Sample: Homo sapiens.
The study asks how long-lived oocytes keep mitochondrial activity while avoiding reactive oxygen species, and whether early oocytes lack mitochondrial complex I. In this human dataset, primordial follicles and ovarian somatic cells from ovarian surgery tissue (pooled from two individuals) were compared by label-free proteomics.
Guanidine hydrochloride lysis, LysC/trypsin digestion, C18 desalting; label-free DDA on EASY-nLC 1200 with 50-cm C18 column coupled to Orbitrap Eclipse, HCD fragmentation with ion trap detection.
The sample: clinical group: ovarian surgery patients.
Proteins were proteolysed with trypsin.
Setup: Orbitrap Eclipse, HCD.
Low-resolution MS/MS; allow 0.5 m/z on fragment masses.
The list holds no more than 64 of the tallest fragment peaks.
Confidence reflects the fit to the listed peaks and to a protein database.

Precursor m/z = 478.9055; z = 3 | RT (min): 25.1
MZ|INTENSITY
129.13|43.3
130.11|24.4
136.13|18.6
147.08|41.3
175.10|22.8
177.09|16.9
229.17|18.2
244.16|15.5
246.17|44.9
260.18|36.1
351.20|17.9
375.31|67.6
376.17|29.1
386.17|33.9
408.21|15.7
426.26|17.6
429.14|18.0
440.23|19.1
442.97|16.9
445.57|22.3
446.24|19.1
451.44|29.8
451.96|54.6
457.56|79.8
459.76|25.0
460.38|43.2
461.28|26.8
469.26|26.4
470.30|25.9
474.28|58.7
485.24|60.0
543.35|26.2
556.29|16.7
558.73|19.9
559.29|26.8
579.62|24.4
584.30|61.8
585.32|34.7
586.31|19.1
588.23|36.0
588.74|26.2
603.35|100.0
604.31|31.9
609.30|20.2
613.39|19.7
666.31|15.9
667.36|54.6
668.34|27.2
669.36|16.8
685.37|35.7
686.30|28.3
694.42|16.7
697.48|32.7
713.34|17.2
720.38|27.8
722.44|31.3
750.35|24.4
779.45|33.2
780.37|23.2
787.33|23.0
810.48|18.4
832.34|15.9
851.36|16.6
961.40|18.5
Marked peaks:
ion	m/z
y1	175.10
y2-NH3	229.17
y2	246.17
y3	375.31
b3	386.17
y7²⁺	426.26
y4	474.28
b4	485.24
a5	556.29
b5	584.30
y5	603.35
y5 iso1	604.31
b6	685.37
y6	750.35
b7	832.34
y7	851.36
b8	961.40
Leading candidate: DNRVVTM(ox)EVEAR (very strong, 99%)
Modified residues: oxidation on M7; Molecular formula: C57H99N19O22S; Share of listed intensity explained: 33%